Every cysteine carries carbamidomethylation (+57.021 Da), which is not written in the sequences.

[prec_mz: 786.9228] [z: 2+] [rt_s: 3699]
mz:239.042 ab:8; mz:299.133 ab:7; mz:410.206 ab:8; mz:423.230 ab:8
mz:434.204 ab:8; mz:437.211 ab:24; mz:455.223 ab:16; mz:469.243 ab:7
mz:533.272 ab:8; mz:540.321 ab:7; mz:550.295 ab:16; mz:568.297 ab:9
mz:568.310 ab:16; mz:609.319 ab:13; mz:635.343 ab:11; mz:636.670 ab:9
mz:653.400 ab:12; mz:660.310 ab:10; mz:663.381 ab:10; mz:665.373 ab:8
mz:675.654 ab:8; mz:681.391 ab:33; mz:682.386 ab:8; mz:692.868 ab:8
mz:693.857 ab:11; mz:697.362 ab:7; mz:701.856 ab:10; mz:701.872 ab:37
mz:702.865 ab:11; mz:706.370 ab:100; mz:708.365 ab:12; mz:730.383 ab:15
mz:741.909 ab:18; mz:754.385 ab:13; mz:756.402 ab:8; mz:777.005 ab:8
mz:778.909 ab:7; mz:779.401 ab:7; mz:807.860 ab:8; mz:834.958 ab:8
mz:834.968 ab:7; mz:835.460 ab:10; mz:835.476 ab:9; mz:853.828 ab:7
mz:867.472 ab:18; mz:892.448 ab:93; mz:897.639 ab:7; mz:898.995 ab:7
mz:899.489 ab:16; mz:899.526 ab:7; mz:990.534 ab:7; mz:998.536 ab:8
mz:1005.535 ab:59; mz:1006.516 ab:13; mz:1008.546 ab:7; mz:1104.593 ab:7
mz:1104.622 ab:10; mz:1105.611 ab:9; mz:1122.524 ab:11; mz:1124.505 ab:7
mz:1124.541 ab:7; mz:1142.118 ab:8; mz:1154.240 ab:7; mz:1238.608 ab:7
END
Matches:
1) IGPNSVIWPGVFMR (99%)
Modified residues: none; Molecular formula: C74H113N19O17S; Error: +1.8 ppm; Intensity explained: 51%; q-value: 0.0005; Neutral mass: 1571.831 Da; Stretches of unproven order: P3-S5, G10-R14
Peak labels:
299.133 → int(PNS)
469.243 → b5
550.295 → b6-18
568.310 → b6
609.319 → y5
653.400 → a7
663.381 → b7-18
681.391 → b7
692.868 → y12-18^2
697.362 → int(PNSVIW)
701.872 → y12^2
706.370 → y6
730.383 → y13^2
867.472 → b8
892.448 → y7
1005.535 → y8
1104.593 → y9

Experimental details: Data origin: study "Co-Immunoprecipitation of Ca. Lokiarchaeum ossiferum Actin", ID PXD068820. The biological source of the sample is Candidatus Lokiarchaeum ossiferum. Sample details: material: formaldehyde-crosslinked cell lysate; treatment: IgG beads (control); extract: immunoprecipitation, on-bead digest. Protein digestion was performed with trypsin. Spectra from timsTOF HT.